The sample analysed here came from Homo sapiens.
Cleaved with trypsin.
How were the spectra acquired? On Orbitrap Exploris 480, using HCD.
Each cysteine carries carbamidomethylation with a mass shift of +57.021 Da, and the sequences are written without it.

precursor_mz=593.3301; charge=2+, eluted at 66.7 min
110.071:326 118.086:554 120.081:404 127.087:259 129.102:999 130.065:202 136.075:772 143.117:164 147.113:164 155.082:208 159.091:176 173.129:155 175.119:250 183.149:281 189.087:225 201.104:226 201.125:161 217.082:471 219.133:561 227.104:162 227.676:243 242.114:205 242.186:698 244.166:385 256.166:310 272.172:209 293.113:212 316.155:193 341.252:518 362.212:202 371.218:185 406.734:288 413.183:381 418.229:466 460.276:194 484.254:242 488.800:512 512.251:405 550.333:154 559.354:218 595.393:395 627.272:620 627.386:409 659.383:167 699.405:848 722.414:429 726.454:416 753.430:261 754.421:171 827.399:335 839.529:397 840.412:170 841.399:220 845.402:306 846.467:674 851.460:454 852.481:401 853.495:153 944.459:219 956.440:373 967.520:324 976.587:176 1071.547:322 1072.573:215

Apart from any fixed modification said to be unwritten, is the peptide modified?
None to report.

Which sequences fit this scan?
LKVPEWVDTV, near certain

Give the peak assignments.
118.086 y1, 159.091 immonium W, 201.125 y2-H2O, 219.133 y2, 242.186 b2, 316.155 y3-H2O, 341.252 b3, 413.183 internal PEW, 512.251 internal VPEW, 550.333 b5-NH3, 627.272 internal PEWVD, 753.430 b6, 827.399 y7-H2O, 845.402 y7, 852.481 b7, 944.459 y8, 967.520 b8, 1072.573 y9

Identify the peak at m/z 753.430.
The ion at m/z 753.430 is b6, corresponding to the first 6 residues (LKVPEW), charge 1+.

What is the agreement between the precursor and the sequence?
m/z calculated: 593.3293. Resulting error: +1.3 ppm.

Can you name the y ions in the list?
y1, y2, y7, y8 and y9.